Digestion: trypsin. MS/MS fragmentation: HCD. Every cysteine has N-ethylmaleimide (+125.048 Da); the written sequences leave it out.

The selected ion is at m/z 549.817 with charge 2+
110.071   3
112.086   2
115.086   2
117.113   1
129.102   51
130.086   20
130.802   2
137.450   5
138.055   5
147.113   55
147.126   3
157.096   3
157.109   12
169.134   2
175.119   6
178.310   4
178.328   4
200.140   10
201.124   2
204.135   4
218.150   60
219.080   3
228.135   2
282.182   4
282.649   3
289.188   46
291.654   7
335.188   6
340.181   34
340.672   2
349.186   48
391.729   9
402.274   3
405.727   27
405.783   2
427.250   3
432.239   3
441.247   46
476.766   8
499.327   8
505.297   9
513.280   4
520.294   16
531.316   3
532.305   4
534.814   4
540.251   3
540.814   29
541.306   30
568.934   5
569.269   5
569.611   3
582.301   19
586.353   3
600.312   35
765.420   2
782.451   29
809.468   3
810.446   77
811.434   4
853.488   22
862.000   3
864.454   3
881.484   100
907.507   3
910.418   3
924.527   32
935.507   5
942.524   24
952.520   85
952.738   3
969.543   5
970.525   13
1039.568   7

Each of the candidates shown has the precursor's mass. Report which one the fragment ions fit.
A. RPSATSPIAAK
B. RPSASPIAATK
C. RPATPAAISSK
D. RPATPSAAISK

A, peptide RPSATSPIAAK.

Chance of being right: 99%
Peaks accounted for: b9 (881.48), b10 (952.52), b8 (810.45), y2 (218.15), y1 (147.11), y1-H2O (129.10), b7^2 (349.19), y3 (289.19), b9^2 (441.25), b6 (600.31), b7-H2O^2 (340.18), y10-H2O (924.53), precursor-NH3^2 (541.31), precursor-H2O^2 (540.81), a8 (782.45), b8^2 (405.73), y10 (942.52), a9 (853.49), y1-NH3 (130.09), b6-H2O (582.30), y2-H2O (200.14), y5 (499.33), b10^2 (476.77), b6-H2O^2 (291.65), b10-NH3 (935.51), PIA internal (282.18), b5 (513.28), y6 (586.35), b9-H2O^2 (432.24), b9-NH3 (864.45), y4 (402.27), b7-NH3^2 (340.67), immonium R-NH3 (112.09), y2-NH3 (201.12)